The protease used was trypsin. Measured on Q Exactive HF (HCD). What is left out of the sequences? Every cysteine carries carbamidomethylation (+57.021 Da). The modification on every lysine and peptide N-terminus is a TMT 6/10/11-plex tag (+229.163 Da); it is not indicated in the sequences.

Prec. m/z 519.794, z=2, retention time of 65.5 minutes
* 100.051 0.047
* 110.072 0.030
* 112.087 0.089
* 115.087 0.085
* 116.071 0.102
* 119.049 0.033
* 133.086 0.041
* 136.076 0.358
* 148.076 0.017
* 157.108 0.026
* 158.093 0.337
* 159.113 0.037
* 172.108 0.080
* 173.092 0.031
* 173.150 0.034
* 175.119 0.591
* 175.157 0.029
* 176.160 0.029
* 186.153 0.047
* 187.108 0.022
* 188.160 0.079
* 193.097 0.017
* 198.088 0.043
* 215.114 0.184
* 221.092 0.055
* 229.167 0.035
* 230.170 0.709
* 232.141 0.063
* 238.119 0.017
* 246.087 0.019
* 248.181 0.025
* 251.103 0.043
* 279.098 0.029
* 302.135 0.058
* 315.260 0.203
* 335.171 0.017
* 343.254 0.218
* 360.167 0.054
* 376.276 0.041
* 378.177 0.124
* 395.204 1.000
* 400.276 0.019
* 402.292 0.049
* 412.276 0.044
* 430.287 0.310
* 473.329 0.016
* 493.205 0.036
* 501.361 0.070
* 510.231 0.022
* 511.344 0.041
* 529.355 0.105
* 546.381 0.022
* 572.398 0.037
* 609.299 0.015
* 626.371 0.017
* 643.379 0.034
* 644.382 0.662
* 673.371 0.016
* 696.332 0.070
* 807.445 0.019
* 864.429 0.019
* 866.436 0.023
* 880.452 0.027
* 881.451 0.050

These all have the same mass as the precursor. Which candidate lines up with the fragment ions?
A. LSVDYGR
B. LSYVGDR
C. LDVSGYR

A fits best. Match counts for b and y ions: 11 for A, 5 for B and 5 for C.

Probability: 99%
Labelled peaks: Imm-R-NH3 112.087, Imm-Y 136.076, y1-H2O 157.108, y1-NH3 158.093, internal SV-CO 159.113, y1 175.119, internal SV 187.108, internal YG-CO 193.097, y2-NH3 215.114, internal YG 221.092, whole tag 230.170, y2 232.141, internal DY-CO 251.103, internal DY 279.098, internal SVD 302.135, a1 315.260, b1 343.254, y3-NH3 378.177, y3 395.204, a2 402.292, b2-H2O 412.276, b2 430.287, y4-NH3 493.205, a3 501.361, y4 510.231, b3-H2O 511.344, b3 529.355, y5 609.299, b4-H2O 626.371, b4 644.382, y6 696.332, b5 807.445